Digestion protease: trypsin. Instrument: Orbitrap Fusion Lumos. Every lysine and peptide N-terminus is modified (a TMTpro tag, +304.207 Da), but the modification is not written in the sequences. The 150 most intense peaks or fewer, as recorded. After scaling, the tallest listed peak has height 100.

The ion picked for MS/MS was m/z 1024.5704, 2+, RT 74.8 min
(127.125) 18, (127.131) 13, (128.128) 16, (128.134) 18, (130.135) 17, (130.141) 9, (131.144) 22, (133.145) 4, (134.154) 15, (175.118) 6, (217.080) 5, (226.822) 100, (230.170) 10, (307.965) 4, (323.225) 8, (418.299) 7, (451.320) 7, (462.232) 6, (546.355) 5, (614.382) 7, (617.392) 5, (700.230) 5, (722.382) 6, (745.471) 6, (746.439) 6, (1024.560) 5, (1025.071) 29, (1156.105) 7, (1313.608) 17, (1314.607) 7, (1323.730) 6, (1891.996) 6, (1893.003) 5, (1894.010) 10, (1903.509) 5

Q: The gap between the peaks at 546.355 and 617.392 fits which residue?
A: The step is 71.037; alanine (A) has residue mass 71.037 and matches it.

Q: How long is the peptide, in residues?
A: It has 12 residues.

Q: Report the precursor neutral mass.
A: 2047.126 Da, found by subtracting 1.00728 from the m/z and multiplying the difference by 2.

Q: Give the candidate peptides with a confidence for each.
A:
1. LQAEGLFDQQYK: 99%

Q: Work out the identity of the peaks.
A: 451.320 y1, 614.382 y2, 418.299 b1, 546.355 b2, 617.392 b3, 746.439 b4, 127.125 tag reporter, 127.131 tag reporter, 128.128 tag reporter, 128.134 tag reporter, 130.135 tag reporter, 130.141 tag reporter, 131.144 tag reporter, 133.145 tag reporter, 134.154 tag reporter

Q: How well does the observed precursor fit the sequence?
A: Referenced to the computed m/z of 1024.5690, the error is +1.3 ppm.